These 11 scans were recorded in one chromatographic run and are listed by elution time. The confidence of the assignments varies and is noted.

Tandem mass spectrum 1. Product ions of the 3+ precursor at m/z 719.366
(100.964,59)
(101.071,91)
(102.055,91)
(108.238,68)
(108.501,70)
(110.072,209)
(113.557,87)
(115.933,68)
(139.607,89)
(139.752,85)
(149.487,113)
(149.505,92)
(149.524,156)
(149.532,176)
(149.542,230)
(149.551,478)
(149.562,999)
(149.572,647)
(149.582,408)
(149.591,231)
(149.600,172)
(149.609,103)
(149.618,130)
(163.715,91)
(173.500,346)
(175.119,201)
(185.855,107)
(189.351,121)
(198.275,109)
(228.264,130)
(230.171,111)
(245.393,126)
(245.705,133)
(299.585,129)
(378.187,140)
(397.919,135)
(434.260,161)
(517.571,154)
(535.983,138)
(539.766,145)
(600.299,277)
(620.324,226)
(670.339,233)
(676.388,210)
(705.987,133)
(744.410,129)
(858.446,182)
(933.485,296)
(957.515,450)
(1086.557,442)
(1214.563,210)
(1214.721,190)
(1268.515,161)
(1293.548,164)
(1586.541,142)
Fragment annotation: y1 +R = 175.119, y6 = 744.410, y7 +N = 858.446, y8 +V = 957.515, y9 +E = 1086.557, b1 +(+304.21)-E = 434.260, b3 +LE = 676.388, b5 +EQ = 933.485, b7²⁺ +HE = 600.299, imm Q = 101.071, imm E = 102.055, imm H = 110.072
ID: (+304.21)-ELEEQHEVNEQLQAR
Est. probability: 99%
Monoisotopic mass: 2155.0830 Da
Cleavages seen: 8 of 14
Protein: Cingulin (Cgn, P59242)
Species: Mus musculus

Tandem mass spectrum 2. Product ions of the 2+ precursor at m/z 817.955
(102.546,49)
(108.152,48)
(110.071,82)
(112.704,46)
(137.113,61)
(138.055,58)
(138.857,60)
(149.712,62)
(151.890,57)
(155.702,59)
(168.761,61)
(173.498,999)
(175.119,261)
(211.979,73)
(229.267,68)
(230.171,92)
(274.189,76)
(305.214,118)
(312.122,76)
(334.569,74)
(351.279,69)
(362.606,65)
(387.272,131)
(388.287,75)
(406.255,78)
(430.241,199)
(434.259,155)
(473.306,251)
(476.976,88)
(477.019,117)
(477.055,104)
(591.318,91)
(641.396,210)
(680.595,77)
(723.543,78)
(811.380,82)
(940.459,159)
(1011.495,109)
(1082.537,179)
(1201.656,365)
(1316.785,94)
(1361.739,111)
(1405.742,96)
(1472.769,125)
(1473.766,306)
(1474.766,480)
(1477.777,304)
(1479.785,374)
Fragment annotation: y1 +R = 175.119, y2 +V = 274.189, y3 +I = 387.272, y11 = 1201.656, b1 +(+304.21)-E = 434.259, b10 = 1361.739, intact tag = 305.214
ID: (+304.21)-EAQLASSQEIVR
Est. probability: 90%
Monoisotopic mass: 1633.8960 Da
Cleavages seen: 4 of 11
Protein: DNA repair protein RAD50 (Rad50, P70388)
Species: Mus musculus

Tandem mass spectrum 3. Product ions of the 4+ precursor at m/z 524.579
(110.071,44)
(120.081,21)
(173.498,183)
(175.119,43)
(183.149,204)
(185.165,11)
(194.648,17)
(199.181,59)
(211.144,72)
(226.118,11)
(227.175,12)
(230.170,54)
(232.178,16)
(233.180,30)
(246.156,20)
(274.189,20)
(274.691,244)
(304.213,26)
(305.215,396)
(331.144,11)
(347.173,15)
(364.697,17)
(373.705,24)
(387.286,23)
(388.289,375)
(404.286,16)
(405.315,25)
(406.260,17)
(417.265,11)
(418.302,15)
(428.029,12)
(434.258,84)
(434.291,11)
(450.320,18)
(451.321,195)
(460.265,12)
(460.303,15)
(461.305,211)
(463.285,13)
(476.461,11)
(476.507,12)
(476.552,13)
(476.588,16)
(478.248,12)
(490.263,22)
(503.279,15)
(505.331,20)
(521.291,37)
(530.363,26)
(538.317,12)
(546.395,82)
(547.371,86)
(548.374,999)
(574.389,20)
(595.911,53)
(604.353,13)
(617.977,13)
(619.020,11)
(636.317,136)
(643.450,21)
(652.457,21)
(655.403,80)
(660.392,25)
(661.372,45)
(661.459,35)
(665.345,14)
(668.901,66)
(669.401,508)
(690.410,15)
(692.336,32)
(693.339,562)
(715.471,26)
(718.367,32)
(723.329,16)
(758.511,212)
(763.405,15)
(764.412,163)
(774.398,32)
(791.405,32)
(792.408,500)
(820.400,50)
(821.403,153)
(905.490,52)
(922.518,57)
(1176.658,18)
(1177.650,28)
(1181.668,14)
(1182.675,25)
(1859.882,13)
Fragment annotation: y1 +K(+304.21) = 451.321, y2 +P = 548.374, y2²⁺ = 274.691, y3 +L = 661.459, y4 +P = 758.511, y5²⁺ +K(+304.21) = 595.911, y6²⁺ +L = 652.457, b1 +(+304.21)-E = 434.258, b2 +S = 521.291, b3 +D = 636.317, b4 +G = 693.339, b5 +V = 792.408, b6 +L = 905.490, b7²⁺ +K(+304.21) = 669.401, y1-NH3 = 434.291, y2-H2O = 530.363, y3-H2O = 643.450, b2-H2O = 503.279, b5-H2O = 774.398, b7-H2O²⁺ = 660.392, a1 = 406.260, a4 = 665.345, a5 = 764.412, int. PL-CO = 183.149, int. PL = 211.144, int. LK(+304.21) = 546.395, intact tag = 305.215
ID: (+304.21)-ESDGVLK(+304.21)PLPK(+304.21)
Est. probability: 99%
Monoisotopic mass: 2094.2870 Da
Cleavages seen: 10 of 10
Protein: Alanine--tRNA ligase, cytoplasmic (Aars1, Q8BGQ7)
Species: Mus musculus

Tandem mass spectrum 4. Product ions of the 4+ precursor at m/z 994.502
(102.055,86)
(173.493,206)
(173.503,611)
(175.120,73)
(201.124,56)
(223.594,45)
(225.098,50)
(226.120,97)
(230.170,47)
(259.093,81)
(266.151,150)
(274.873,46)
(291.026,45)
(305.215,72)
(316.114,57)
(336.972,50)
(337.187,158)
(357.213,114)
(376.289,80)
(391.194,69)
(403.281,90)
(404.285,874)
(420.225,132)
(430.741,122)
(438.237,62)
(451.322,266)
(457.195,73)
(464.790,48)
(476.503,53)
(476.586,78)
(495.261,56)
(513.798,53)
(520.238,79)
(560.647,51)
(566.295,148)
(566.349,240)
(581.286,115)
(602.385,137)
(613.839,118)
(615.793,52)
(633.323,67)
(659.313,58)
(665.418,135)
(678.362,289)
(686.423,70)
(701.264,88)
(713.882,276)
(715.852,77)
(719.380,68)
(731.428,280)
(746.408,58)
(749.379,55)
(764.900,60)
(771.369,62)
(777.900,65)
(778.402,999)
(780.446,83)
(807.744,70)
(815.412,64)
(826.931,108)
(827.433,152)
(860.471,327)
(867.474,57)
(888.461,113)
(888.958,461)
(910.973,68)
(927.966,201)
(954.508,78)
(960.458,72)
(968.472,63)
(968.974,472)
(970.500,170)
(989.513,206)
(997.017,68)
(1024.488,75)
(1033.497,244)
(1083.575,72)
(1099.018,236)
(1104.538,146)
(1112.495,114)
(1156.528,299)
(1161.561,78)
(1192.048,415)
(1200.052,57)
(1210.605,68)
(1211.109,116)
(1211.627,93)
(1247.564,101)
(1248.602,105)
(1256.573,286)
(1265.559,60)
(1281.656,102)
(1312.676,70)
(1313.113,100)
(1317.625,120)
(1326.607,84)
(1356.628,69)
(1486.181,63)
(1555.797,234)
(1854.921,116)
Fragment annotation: y1 +R = 175.120, y3 +SE = 391.194, y4 +E = 520.238, y5 +L = 633.323, y6 +L = 746.408, y8 +SH = 970.500, y9 +I = 1083.575, y10 +Q = 1211.627, y11 +T = 1312.676, y11³⁺ = 438.237, y14²⁺ +TSE = 815.412, y16 +PQ = 1854.921, y16²⁺ = 927.966, y22²⁺ = 1210.605, b3²⁺ +(+304.21)-K(+304.21)C(+57.02)E = 513.798, b5²⁺ +AE = 613.839, b6²⁺ +E = 678.362, b7²⁺ +A = 713.882, b8 +E = 1555.797, b8²⁺ = 778.402, b9²⁺ +P = 826.931, b11²⁺ +PA = 910.973, b13²⁺ +AT = 997.017, y20-H2O²⁺ = 1104.538, int. PPA = 266.151, int. PPAA = 337.187, int. PPAATQ = 566.295, imm E = 102.055, intact tag = 305.215, b9²⁺+i = 827.433, y22²⁺+i = 1211.109
ID: (+304.21)-K(+304.21)C(+57.02)EAEEAEPPAATQPQTSETQISHLLESER
Est. probability: 99%
Monoisotopic mass: 3973.9824 Da
Cleavages seen: 19 of 29
Protein: Apoptotic chromatin condensation inducer in the nucleus (Acin1, Q9JIX8)
Species: Mus musculus

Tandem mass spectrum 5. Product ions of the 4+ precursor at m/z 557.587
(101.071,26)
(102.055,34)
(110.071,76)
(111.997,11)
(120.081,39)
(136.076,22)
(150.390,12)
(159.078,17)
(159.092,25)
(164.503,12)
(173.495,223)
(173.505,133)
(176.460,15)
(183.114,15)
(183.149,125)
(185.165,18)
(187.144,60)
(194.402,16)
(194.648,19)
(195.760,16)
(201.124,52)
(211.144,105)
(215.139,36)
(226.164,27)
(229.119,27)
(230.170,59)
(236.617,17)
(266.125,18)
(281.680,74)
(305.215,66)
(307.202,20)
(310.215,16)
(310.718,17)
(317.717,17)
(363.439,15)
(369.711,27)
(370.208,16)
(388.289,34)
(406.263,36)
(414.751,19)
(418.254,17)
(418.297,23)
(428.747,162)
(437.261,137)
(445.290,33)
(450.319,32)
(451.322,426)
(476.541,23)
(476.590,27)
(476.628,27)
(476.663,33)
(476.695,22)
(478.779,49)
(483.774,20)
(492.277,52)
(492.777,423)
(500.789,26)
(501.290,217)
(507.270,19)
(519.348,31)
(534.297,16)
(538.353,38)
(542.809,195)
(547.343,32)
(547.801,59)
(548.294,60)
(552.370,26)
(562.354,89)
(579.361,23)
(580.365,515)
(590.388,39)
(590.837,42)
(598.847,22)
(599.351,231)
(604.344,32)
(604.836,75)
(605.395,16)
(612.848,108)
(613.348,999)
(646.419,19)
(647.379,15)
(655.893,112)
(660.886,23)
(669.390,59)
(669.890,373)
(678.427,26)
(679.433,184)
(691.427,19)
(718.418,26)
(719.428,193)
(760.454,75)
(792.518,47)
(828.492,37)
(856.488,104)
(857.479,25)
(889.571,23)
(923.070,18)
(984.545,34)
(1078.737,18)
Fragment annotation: y1 +K(+304.21) = 451.322, y1²⁺ = 226.164, y2 +E = 580.365, y3 +V = 679.433, y4 +L = 792.518, y5 +P = 889.571, y5²⁺ = 445.290, b1 +(+304.21)-T = 406.263, b2 +L = 519.348, b3 +A = 590.388, b4 +E = 719.428, b5 +H = 856.488, b5²⁺ = 428.747, b6 +Q = 984.545, b6²⁺ = 492.777, b8²⁺ +QL = 613.348, b9²⁺ +I = 669.890, b10²⁺ +P = 718.418, y2-H2O = 562.354, y2-H2O²⁺ = 281.680, b6-H2O²⁺ = 483.774, b7-H2O²⁺ = 547.801, b7-NH3²⁺ = 548.294, b8-H2O²⁺ = 604.344, b8-NH3²⁺ = 604.836, b9-H2O²⁺ = 660.886, a5 = 828.492, int. IP-CO = 183.149, int. VE-CO = 201.124, int. IP = 211.144, int. VE = 229.119, int. HQ = 266.125, int. PLV = 310.215, int. QQL = 370.208, int. HQQL = 507.270, imm Q = 101.071, imm E = 102.055, imm H = 110.071, intact tag = 305.215
ID: (+304.21)-TLAEHQQLIPLVEK(+304.21)
Est. probability: 99%
Monoisotopic mass: 2226.3233 Da
Cleavages seen: 12 of 13
Protein: Ubiquitin carboxyl-terminal hydrolase isozyme L5 (Uchl5, Q9WUP7)
Species: Mus musculus

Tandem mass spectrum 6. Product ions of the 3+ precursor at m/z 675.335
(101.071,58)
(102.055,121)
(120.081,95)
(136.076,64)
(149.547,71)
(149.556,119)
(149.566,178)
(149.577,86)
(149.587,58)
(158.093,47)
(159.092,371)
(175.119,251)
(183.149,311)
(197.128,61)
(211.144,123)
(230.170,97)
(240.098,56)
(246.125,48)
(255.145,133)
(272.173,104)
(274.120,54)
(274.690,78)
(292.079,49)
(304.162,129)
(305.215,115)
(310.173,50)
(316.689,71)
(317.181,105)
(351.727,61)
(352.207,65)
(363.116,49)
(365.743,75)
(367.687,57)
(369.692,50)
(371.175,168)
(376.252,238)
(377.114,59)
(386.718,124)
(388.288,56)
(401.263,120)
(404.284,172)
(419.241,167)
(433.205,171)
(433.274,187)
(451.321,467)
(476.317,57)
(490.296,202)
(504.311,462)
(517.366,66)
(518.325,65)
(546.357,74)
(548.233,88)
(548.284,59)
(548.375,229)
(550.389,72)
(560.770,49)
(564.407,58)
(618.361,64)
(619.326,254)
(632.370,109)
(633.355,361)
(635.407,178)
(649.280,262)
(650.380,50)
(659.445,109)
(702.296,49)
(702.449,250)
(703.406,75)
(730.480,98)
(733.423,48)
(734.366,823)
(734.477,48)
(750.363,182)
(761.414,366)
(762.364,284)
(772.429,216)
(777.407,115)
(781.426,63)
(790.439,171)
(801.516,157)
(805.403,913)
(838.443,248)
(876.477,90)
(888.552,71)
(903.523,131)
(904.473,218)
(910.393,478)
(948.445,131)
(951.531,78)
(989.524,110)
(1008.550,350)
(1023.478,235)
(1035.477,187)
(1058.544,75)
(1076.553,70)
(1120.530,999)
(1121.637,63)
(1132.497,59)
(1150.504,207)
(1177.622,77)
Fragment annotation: y1 +R = 175.119, y2 +P = 272.173, y3 +F = 419.241, y4 +E = 548.284, y6 +MA = 750.363, y7 +C(+57.02) = 910.393, y8 +L = 1023.478, y9 +P = 1120.530, y9²⁺ = 560.770, b1 +(+304.21)-A = 376.252, b2 +N = 490.296, b4 +ED = 734.366, b5 +A = 805.403, b6 +V = 904.473, y1-NH3 = 158.093, y2-NH3 = 255.145, a5 = 777.407, a6 = 876.477, int. C(+57.02)MA = 363.116, int. PLC(+57.02) = 371.175, int. PLC(+57.02)MAE = 702.296, imm E = 102.055, imm F = 120.081, intact tag = 305.215
ID: (+304.21)-ANEDAVPLC(+57.02)MAEFPR
Est. probability: 99%
Monoisotopic mass: 2022.9828 Da
Cleavages seen: 12 of 14
Protein: Alpha-ketoglutarate-dependent dioxygenase FTO (Fto, Q8BGW1)
Species: Mus musculus
Probably co-isolated: (+304.21)-AGAEQLDSWLTDEER [z=3] - y2 = 304.162, y3 = 433.205, b2 = 433.274, b3 = 504.311, y4 = 548.233, b4 = 633.355, y5 = 649.280, b5 = 761.414, y6 = 762.364, y7 = 948.445, b7 = 989.524, y8 = 1035.477, b8 = 1076.553, y9 = 1150.504

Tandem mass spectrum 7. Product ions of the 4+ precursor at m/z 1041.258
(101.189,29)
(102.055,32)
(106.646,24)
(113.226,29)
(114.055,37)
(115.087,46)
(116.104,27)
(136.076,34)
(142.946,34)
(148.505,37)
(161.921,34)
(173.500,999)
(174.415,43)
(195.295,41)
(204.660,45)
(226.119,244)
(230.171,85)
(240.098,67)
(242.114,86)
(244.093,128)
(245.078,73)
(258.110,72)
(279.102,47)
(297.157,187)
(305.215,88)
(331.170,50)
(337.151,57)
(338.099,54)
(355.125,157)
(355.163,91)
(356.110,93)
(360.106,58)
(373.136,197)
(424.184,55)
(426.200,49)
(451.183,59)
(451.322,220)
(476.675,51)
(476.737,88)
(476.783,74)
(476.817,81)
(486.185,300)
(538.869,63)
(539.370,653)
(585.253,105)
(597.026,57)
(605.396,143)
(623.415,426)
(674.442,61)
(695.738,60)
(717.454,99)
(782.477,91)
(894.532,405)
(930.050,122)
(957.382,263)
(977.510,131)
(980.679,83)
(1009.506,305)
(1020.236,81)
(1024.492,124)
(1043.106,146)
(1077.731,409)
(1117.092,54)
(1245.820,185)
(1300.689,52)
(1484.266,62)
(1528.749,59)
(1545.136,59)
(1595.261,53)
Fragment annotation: y1 +K(+304.21) = 451.322, y3 +PK(+304.21) = 980.679, y4 +P = 1077.731, y4²⁺ = 539.370, y6 +PA = 1245.820, y6²⁺ = 623.415, y8²⁺ +ST = 717.454, y11²⁺ +PQE = 894.532, y12²⁺ +A = 930.050, b1 +(+42.01)-A = 114.055, b4 +EQD = 486.185, b5 +V = 585.253, b8 +ENE = 957.382, int. PQA = 297.157, int. EPQ-H2O = 337.151, int. EQD-H2O = 355.125, int. EPQ = 355.163, int. DED = 360.106, int. EQD = 373.136, int. EPQA = 426.200, imm E = 102.055, imm Y = 136.076, intact tag = 305.215
ID: (+42.01)-AEQDVENELLDYDEDEEPQAPQESTPAPPK(+304.21)K(+304.21)
Est. probability: 90%
Monoisotopic mass: 4161.0047 Da
Cleavages seen: 11 of 30
Protein: ATP-dependent RNA helicase DDX39A (Ddx39a, Q8VDW0)
Species: Mus musculus

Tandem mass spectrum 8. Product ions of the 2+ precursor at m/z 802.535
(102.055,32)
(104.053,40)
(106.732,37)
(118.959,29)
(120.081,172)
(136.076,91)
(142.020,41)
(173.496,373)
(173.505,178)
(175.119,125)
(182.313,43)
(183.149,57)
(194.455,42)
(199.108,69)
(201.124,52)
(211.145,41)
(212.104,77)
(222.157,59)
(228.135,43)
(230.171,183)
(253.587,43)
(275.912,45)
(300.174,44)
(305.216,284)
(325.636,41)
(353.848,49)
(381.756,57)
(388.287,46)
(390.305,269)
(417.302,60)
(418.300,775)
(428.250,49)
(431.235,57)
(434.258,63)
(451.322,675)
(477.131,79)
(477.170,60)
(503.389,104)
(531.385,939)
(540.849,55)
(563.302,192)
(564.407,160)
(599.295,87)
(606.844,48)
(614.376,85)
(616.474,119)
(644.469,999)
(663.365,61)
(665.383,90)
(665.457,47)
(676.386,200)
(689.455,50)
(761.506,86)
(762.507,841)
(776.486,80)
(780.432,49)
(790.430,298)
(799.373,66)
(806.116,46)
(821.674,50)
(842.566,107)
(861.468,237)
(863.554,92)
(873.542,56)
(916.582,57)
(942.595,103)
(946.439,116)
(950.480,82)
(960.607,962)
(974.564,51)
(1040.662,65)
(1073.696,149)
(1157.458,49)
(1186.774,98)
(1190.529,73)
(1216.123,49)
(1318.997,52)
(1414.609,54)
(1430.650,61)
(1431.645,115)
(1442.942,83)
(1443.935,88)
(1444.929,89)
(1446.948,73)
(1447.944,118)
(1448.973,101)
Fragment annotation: y1 +K(+304.21) = 451.322, y2 +I = 564.407, y3 +T = 665.457, y4 +P = 762.507, y4²⁺ = 381.756, y5 +T = 863.554, y6 +P = 960.607, y7 +L = 1073.696, y8 +L = 1186.774, b1 +(+304.21)-L = 418.300, b2 +L = 531.385, b3 +L = 644.469, b5 +PT = 842.566, b7 +PT = 1040.662, y6-H2O = 942.595, a1 = 390.305, a2 = 503.389, a3 = 616.474, int. LP-CO = 183.149, int. PT = 199.108, int. LP = 211.145, intact tag = 305.216
ID: (+304.21)-LLLPTPTIK(+304.21)
Est. probability: 99%
Monoisotopic mass: 1603.0570 Da
Cleavages seen: 8 of 8
Protein: Cell division cycle and apoptosis regulator protein 1 (Ccar1, Q8CH18)
Species: Mus musculus

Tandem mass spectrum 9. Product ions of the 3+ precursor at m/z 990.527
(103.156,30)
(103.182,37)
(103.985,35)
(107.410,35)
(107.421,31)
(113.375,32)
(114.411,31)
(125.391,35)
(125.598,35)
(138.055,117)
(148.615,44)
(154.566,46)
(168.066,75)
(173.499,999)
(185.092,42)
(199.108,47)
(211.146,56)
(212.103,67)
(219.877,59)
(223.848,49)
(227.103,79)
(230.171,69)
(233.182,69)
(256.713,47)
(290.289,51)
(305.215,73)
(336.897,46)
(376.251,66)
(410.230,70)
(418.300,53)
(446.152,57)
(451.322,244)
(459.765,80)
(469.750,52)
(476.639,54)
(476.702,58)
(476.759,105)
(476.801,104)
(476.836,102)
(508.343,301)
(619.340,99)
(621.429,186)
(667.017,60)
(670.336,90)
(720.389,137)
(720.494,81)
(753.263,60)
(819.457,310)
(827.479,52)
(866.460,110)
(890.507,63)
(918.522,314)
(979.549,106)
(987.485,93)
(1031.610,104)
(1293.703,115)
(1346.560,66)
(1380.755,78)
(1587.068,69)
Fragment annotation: y1 +K(+304.21) = 451.322, y2 +G = 508.343, y3 +I = 621.429, y4 +V = 720.494, y9 = 1293.703, y10 +S = 1380.755, b1 +(+304.21)-A = 376.251, b4 +AGD = 619.340, b5 +T = 720.389, b6 +V = 819.457, b7 +V = 918.522, b8 +I = 1031.610, int. ENSD = 446.152, intact tag = 305.215
ID: (+304.21)-AAGDTVVIENSDISPEMSEVIGK(+304.21)
Est. probability: 99%
Monoisotopic mass: 2968.5560 Da
Cleavages seen: 12 of 22
Protein: Isoform 2 of Kinectin (Ktn1, Q61595-2)
Species: Mus musculus

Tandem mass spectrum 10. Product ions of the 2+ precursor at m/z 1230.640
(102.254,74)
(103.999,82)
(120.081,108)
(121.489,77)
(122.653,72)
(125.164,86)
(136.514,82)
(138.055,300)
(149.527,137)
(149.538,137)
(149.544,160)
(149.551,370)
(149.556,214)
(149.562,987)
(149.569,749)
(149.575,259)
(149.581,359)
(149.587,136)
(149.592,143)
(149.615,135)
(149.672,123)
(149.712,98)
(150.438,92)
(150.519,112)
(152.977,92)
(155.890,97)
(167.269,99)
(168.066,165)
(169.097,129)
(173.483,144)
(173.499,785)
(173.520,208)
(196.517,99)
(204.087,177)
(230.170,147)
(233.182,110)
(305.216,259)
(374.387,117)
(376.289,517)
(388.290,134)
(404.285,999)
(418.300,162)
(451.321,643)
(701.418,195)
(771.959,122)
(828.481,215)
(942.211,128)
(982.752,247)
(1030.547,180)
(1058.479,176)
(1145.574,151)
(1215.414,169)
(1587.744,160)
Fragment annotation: y1 +K(+304.21) = 451.321, y4 +TFE = 828.481, y6 +SD = 1030.547, y7 +D = 1145.574, b1 +(+304.21)-V = 404.285, b4 +PAE = 701.418, a1 = 376.289, imm F = 120.081, intact tag = 305.216
ID: (+304.21)-VPAELEQIMDSDTFEK(+304.21)
Est. probability: 90%
Monoisotopic mass: 2459.2751 Da
Cleavages seen: 6 of 15
Protein: CAAX prenyl protease 1 homolog (Zmpste24, Q80W54)
Species: Mus musculus

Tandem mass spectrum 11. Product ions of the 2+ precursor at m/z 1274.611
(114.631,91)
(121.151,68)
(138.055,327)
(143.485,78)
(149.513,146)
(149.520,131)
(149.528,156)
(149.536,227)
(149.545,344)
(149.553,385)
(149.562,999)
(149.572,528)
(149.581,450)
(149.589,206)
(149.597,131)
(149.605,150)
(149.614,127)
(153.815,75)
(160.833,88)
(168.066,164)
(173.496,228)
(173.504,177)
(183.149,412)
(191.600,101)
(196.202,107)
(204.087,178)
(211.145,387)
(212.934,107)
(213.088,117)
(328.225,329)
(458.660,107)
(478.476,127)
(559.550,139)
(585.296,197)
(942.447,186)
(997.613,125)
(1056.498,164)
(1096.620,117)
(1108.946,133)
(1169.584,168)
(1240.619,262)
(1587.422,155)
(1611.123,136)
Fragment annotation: y3 +PIV = 328.225, b7 = 942.447, b8 +N = 1056.498, b9 +L = 1169.584, b10 +A = 1240.619
ID: (+304.21)-GGTGDSYNLAIESAC(+57.02)TFGDPIV
Est. probability: 60%

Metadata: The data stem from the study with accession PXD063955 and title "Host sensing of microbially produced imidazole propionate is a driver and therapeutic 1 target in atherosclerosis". Source organism: Mus musculus. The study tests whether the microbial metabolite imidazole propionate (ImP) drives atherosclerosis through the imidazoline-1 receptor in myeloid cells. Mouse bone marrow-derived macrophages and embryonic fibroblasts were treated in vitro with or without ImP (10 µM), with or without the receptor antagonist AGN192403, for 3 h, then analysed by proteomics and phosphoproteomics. The protease here was trypsin. MS/MS on Orbitrap Fusion, fragmentation by HCD.